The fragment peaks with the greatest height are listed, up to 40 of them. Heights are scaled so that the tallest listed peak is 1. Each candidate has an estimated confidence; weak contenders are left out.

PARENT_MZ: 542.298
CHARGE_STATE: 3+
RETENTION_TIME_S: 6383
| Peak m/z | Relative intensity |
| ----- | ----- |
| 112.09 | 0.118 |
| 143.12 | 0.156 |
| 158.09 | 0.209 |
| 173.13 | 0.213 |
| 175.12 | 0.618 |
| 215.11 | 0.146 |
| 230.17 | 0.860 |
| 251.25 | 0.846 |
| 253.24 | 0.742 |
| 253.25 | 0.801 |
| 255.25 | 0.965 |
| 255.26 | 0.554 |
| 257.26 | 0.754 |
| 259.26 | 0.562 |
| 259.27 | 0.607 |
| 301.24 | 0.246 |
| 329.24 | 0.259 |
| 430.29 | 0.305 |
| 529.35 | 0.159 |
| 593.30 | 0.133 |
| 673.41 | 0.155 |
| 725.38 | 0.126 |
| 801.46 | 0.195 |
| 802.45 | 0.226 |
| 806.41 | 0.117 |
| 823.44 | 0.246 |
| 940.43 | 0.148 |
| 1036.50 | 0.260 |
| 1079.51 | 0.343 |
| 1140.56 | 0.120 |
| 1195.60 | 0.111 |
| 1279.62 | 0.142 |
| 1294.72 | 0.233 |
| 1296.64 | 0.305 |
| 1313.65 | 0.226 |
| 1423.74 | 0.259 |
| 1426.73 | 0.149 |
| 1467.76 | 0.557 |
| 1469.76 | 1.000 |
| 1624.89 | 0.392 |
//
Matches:
1) [TMT6plex]-VTVSGEGLTGGIAGR with a sodium ion in place of a proton (+21.982 Da); the site is not settled, probability 0.40
2) other, probability 0.60
Precursor neutral mass: 1623.872 Da
What each peak is:
175.12: y1
801.46: y9
1195.60: y13
1296.64: y14
329.24: b1
430.29: b2
529.35: b3
673.41: b5
158.09: y1-NH3
215.11: y2-NH3
1079.51: y12-NH3
1279.62: y14-NH3
301.24: a1
1624.89: precursor
112.09: Imm-R-NH3
230.17: intact tag

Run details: Source organism: Mytilus galloprovincialis. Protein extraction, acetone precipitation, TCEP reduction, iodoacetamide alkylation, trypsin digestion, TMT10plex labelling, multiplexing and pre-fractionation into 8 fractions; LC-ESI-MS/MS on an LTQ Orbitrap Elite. Sample conditions: material: oocytes; multiplexed conditions: seawater control, DMSO 1.5 M, ethylene glycol 1.5 M, each cryoprotectant with flash freezing or monitored slow freezing; fraction: 5. Protease for the digest: trypsin. Mass spectrometer: LTQ Orbitrap Elite.